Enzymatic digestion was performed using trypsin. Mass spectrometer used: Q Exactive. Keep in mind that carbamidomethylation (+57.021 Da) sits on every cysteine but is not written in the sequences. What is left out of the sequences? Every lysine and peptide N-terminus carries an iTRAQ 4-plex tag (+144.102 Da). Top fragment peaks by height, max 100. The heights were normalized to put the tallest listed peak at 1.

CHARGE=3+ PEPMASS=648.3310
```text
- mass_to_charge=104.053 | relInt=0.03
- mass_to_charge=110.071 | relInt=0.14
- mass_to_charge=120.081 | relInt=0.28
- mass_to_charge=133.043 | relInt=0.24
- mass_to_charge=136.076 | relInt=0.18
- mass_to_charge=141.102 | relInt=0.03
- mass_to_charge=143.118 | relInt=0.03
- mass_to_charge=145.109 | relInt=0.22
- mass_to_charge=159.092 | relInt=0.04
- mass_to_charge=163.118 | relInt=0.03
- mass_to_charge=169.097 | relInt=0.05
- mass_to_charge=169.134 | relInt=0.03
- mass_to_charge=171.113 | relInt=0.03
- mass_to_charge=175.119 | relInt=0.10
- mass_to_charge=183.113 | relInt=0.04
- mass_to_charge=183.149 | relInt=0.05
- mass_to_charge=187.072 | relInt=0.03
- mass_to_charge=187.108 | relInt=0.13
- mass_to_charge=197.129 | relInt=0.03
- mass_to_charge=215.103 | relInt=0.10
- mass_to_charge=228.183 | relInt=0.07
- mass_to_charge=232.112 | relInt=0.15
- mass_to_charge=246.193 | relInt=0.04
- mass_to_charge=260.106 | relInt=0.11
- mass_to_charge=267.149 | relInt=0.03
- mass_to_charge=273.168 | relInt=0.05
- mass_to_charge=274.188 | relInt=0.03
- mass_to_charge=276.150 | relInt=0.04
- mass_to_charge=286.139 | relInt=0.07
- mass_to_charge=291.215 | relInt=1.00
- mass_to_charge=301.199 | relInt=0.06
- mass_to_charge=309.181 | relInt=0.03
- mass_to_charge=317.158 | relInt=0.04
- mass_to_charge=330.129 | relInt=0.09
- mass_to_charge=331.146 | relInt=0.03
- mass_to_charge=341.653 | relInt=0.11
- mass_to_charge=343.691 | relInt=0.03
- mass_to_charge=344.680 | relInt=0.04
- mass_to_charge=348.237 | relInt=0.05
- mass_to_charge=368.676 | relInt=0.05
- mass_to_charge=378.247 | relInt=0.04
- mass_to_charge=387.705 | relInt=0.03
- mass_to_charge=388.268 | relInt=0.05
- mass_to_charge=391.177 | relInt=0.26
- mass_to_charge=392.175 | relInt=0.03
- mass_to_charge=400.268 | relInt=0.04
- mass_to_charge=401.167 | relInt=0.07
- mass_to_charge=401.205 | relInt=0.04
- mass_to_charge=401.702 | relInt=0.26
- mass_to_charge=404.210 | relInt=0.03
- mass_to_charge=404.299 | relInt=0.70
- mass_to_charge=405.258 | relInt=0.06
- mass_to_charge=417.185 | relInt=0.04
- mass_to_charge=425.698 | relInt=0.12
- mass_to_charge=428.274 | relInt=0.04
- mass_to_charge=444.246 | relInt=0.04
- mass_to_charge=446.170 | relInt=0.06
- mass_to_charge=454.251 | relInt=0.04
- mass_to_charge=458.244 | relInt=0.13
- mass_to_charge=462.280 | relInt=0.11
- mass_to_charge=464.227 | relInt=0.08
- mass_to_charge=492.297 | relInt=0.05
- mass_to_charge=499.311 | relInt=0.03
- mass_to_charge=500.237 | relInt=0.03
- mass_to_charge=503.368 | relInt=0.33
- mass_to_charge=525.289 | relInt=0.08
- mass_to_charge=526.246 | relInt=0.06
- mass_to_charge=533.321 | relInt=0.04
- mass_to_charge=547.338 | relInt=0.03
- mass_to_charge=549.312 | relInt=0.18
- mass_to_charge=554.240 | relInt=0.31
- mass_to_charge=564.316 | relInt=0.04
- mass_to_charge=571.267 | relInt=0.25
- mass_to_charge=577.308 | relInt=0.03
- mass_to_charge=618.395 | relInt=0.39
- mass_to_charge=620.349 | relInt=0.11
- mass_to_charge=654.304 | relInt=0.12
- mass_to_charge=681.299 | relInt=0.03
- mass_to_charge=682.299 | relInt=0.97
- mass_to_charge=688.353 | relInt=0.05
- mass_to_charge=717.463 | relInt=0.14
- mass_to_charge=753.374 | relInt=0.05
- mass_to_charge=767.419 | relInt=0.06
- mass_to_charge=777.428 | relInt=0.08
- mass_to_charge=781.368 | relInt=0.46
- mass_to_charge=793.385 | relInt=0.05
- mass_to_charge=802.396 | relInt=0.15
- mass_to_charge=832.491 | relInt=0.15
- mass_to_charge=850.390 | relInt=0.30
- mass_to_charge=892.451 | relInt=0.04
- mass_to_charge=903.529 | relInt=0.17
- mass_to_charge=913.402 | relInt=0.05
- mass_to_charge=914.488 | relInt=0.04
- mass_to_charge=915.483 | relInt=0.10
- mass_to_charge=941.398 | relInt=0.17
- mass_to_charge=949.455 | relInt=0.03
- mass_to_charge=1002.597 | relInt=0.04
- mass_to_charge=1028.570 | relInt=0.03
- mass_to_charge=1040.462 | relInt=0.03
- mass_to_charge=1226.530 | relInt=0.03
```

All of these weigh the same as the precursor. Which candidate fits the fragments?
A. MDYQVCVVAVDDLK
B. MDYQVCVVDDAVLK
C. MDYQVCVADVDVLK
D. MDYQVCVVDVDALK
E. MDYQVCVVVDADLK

MDYQVCVADVDVLK, labeled C. How many b and y ions match? 11 for A, 12 for B, 16 for C, 11 for D and 11 for E.

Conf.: very high
Assigned peaks:
291.22  y1 +K
404.30  y2 +L
503.37  y3 +V
618.40  y4 +D
717.46  y5 +V
832.49  y6 +D
903.53  y7 +A
1002.60  y8 +V
276.15  b1 +M
391.18  b2 +D
554.24  b3 +Y
682.30  b4 +Q
781.37  b5 +V
941.40  b6 +C
1040.46  b7 +V
1226.53  b9 +AD
274.19  y1-NH3
526.25  a3
654.30  a4
753.37  a5
913.40  a6
143.12  int. VA-CO
171.11  int. VA
187.07  int. AD
187.11  int. DV-CO
215.10  int. DV
232.11  int. VC-CO
260.11  int. VC
286.14  int. VAD
330.13  int. DVD
331.15  int. CVA
401.17  int. ADVD
446.17  int. CVAD
104.05  imm. M
133.04  imm. C(cam)
136.08  imm. Y
145.11  cleaved tag